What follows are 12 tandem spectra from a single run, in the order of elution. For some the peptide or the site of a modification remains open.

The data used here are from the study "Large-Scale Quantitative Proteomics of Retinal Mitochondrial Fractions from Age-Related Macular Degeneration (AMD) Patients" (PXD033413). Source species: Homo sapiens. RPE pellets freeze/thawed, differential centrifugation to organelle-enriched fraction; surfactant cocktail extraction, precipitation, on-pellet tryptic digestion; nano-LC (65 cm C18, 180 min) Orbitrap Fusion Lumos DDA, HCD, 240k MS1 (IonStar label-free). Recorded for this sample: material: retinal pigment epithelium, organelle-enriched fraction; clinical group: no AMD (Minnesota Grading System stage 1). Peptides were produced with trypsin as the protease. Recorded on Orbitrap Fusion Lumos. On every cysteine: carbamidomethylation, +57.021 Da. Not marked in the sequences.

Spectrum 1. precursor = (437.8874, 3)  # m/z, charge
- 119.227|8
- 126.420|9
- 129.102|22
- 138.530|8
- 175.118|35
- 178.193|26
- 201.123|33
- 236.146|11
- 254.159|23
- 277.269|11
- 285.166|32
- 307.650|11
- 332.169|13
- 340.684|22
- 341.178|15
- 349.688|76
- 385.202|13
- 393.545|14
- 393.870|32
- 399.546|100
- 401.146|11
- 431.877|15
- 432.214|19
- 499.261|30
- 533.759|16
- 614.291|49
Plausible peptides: {"DLRNDEHTRR": "probable, 90%"}
Identified fragments: y1 175.118; y4²⁺ 285.166; y5²⁺ 349.688; y9³⁺ 399.546; b4 499.261; b5 614.291; b5²⁺ 307.650; y5-H2O²⁺ 340.684; y5-NH3²⁺ 341.178; y8-NH3²⁺ 533.759; a2 201.123; prec-NH3³⁺ 432.214

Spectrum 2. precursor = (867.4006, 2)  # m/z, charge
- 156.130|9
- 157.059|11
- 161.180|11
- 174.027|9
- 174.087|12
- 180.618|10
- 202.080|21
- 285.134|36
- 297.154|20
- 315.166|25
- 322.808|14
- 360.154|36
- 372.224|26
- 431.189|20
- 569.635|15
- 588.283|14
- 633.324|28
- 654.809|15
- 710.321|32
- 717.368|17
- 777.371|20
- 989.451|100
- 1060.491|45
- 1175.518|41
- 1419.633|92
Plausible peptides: {"NSLPFDAPDSTQEGQK": "probable, 90%"}
Identified fragments: y7 777.371; y9 989.451; y10 1060.491; y11 1175.518; y13 1419.633; y13²⁺ 710.321; b2 202.080; b3 315.166; b3-H2O 297.154; a2 174.087; PFD internal 360.154; PFDA internal 431.189

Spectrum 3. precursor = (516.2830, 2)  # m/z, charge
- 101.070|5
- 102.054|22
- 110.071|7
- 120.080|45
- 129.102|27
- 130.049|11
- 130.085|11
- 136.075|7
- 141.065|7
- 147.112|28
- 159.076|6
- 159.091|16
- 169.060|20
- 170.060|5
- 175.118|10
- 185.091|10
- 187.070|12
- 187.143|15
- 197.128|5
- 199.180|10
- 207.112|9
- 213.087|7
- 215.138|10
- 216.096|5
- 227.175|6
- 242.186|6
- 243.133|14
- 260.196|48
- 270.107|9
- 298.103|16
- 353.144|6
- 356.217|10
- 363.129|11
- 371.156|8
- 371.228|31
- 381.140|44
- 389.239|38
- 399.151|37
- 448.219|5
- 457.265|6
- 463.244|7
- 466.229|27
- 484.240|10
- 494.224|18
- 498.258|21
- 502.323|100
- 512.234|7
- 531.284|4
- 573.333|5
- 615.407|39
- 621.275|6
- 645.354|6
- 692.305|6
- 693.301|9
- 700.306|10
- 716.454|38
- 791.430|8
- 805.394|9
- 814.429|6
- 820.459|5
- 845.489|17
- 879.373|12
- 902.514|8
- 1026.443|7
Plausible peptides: {"EGETIIELK": "secure, 99%"}
Identified fragments: y1 147.112; y2 260.196; y3 389.239; y4 502.323; y5 615.407; y6 716.454; y7 845.489; y8 902.514; b2 187.070; y1-H2O 129.102; y1-NH3 130.085; y2-H2O 242.186; y3-H2O 371.228; b2-H2O 169.060; b3-H2O 298.103; b4-H2O 399.151; b5-H2O 512.234; a1 102.054; a2 159.076; TI-CO internal 187.143; TI-H2O internal 197.128; II-CO internal 199.180; TI internal 215.138; II internal 227.175; IE internal 243.133; IIE internal 356.217; ETII internal 457.265
Probably co-isolated: FSASQFWDDCRK (3+), giving y3 463.244; y5 693.301; y6 879.373; y7 1026.443

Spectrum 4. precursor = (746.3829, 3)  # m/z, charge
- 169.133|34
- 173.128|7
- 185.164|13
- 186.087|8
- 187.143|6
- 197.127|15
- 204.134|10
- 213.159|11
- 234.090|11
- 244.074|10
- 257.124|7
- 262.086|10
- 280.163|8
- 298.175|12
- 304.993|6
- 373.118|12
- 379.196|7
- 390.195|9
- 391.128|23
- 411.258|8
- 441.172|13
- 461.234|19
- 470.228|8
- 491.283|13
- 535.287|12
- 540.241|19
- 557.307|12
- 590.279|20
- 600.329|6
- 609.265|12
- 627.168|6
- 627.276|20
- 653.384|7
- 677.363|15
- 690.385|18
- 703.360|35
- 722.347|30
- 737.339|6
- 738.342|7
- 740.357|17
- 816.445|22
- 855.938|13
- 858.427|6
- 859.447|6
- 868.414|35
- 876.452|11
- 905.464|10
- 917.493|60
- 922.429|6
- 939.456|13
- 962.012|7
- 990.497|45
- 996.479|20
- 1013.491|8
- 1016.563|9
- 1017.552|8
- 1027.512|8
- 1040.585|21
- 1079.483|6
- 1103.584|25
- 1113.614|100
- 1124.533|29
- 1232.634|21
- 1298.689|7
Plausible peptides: {"SSHEVSLQAGQPVTILEAQDK": "secure, 99%"}
Identified fragments: y3 390.195; y4 461.234; y5 590.279; y6 703.360; y7 816.445; y8 917.493; y9 1016.563; y10 1113.614; y10²⁺ 557.307; y12 1298.689; b4 441.172; b5 540.241; b6 627.276; b7 740.357; b8 868.414; b9 939.456; b9²⁺ 470.228; b10 996.479; b11 1124.533; b6-H2O 609.265; b7-H2O 722.347; b9-NH3 922.429; PV-CO internal 169.133; GQ internal 186.087; PV internal 197.127; QAG internal 257.124; PVT-H2O internal 280.163; PVT internal 298.175; PVTI internal 411.258; PVTILE internal 653.384

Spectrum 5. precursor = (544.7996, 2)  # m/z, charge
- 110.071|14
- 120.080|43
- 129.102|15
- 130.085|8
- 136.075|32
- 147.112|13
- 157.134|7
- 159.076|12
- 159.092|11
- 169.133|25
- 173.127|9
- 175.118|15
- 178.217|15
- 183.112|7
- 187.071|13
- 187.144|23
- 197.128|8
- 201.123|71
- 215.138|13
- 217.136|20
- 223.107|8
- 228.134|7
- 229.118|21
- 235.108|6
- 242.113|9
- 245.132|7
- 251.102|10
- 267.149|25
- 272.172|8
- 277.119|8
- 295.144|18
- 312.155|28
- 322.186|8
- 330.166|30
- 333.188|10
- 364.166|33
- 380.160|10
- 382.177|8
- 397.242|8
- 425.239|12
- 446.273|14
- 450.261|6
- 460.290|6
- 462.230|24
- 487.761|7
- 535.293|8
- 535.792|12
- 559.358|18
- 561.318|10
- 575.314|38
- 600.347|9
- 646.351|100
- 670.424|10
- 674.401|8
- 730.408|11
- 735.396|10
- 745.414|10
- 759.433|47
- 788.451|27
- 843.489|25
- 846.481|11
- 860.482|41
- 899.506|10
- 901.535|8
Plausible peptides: {"DLTIAIESAR": "secure, 99%"}
Identified fragments: y1 175.118; y3 333.188; y4 462.230; y5 575.314; y6 646.351; y7 759.433; y8 860.482; b2 229.118; b3 330.166; b3-H2O 312.155; b4-H2O 425.239; a2 201.123; prec-H2O²⁺ 535.792; SA internal 159.076; LT-CO internal 187.144; LT-H2O internal 197.128; LT internal 215.138

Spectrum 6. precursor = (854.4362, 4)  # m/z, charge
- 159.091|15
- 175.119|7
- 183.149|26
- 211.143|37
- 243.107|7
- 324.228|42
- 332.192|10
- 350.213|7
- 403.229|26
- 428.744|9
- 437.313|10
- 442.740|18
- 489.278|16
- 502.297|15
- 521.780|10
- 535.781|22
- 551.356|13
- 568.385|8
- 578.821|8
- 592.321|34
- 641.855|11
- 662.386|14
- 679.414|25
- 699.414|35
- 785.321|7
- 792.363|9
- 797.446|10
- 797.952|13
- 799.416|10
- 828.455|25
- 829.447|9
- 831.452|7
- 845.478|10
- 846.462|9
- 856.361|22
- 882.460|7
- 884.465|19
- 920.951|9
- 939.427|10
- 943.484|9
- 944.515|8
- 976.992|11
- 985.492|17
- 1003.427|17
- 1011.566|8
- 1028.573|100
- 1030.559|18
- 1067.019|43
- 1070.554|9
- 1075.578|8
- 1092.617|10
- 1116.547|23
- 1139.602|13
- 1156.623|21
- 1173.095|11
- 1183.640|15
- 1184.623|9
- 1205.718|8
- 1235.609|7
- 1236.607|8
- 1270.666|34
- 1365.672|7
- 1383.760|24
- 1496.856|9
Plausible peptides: {"GTGLHRYVWLVYEQDRPLKCDEPILSNR": "probable, 90%"}
Identified fragments: y1 175.119; y4 489.278; y6 699.414; y6²⁺ 350.213; y7 828.455; y8 943.484; y13²⁺ 799.416; y16²⁺ 985.492; y17²⁺ 1067.019; y18²⁺ 1116.547; y19²⁺ 1173.095; b8 884.465; b8²⁺ 442.740; b9 1070.554; b9²⁺ 535.781; b10 1183.640; b10²⁺ 592.321; b11²⁺ 641.855; b19²⁺ 1156.623; imm. W 159.091
Probably co-isolated: LPILNQPSTQIVANAK (2+), giving b2 211.143; b3 324.228; y3 332.192; y4 403.229; b4 437.313; y5 502.297; b5 551.356; b6 679.414; y10 1028.573; y12 1270.666; y13 1383.760

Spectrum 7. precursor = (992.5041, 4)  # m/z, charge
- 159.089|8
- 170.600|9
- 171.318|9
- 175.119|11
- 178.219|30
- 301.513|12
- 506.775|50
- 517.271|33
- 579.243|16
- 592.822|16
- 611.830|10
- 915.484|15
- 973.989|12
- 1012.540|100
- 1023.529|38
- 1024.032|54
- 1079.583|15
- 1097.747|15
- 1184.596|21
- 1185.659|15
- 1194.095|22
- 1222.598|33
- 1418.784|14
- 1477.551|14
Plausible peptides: {"DSVASSSHIAQEASPRPLLVPDEGPTALEPPTSIPSASR": "uncertain, 60%"}
Identified fragments: y1 175.119; y5 517.271; y9 915.484; y10 1012.540; y10²⁺ 506.775; b19²⁺ 973.989; b20²⁺ 1023.529; b23²⁺ 1194.095; b24²⁺ 1222.598; b20²⁺+i 1024.032

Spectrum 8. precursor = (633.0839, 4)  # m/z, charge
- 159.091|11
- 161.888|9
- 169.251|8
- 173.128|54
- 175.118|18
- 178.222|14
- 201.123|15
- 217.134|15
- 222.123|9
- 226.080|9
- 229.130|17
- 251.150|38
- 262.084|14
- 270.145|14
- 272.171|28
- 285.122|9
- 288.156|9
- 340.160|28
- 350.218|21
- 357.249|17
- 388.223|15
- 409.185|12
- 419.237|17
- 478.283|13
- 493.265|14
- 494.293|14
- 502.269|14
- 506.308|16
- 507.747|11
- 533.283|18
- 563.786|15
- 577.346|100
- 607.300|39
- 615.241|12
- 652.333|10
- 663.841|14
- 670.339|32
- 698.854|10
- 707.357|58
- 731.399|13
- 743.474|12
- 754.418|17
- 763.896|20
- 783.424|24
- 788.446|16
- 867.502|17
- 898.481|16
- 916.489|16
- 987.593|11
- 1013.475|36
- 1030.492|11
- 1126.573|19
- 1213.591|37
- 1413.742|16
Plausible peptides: {"LHVVGAPGGQSLSLSLDDLHNFPR": "secure, 99%"}
Identified fragments: y1 175.118; y2 272.171; y3 419.237; y4 533.283; y5 670.339; y6 783.424; y8 1013.475; y9²⁺ 563.786; y10 1213.591; y10²⁺ 607.300; y11²⁺ 663.841; y12²⁺ 707.357; y13²⁺ 763.896; b2 251.150; b3 350.218; b5 506.308; b6 577.346; b9 788.446; b10 916.489; b11²⁺ 502.269; b10-H2O 898.481; b11-H2O²⁺ 493.265; SL-CO internal 173.128; SL internal 201.123; SLS-H2O internal 270.145; SLS internal 288.156; PGGQ internal 340.160

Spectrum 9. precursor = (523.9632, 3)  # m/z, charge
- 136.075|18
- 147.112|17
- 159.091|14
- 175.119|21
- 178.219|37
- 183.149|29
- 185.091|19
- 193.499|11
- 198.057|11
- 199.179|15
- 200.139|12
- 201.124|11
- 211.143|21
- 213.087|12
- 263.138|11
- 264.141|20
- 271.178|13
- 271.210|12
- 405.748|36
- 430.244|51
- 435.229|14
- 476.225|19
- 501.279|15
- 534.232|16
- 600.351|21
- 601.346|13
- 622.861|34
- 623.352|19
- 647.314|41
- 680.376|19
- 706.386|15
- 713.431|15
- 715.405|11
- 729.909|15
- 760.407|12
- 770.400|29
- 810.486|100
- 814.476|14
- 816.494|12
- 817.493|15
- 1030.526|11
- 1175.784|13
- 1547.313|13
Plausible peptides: {"IPDPSHLPLVAPWK": "secure, 99%"}
Identified fragments: y1 147.112; y3 430.244; y4 501.279; y5 600.351; y6 713.431; y7 810.486; y7²⁺ 405.748; y11²⁺ 622.861; y12²⁺ 680.376; b2 211.143; b6 647.314; b7 760.407; a2 183.149; PS internal 185.091; PD internal 213.087; PDPSH internal 534.232; imm. W 159.091

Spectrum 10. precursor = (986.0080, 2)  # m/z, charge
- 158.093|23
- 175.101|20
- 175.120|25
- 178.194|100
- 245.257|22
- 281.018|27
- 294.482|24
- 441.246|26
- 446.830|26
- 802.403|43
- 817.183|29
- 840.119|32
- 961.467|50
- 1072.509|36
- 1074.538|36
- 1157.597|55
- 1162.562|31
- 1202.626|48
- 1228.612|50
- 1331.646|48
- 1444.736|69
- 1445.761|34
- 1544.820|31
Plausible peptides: {"EAVQVLEQLTNNAVAESR": "probable, 90%"}
Identified fragments: y1 175.120; y9 961.467; y10 1074.538; y11 1202.626; y12 1331.646; y13 1444.736; y1-NH3 158.093

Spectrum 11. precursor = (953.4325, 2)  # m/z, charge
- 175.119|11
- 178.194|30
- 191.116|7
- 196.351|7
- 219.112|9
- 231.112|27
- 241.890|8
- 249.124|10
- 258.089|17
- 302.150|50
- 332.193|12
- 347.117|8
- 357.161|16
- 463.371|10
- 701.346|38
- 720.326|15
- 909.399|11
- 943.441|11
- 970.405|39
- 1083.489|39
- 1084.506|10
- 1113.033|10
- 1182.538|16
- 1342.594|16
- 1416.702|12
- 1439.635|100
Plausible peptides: {"FTAFPCVLGCEGFTSGR": "probable, 90%"}
Identified fragments: y1 175.119; y9 970.405; y10 1083.489; y12 1342.594; y13 1439.635; y13²⁺ 720.326; b2 249.124; b2-H2O 231.112; b3-H2O 302.150; AF-CO internal 191.116; AF internal 219.112; PC internal 258.089; PCV internal 357.161

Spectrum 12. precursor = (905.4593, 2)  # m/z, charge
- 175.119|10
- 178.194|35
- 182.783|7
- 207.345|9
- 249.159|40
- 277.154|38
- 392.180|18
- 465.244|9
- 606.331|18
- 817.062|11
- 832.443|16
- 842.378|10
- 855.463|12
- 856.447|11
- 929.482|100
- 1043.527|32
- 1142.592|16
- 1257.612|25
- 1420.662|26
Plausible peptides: {"YLLYDVNPPEGFNLR": "secure, 99%"}
Identified fragments: y1 175.119; y5 606.331; y8 929.482; y8²⁺ 465.244; y9 1043.527; y10 1142.592; y11 1257.612; y12 1420.662; b2 277.154; a2 249.159; LYD internal 392.180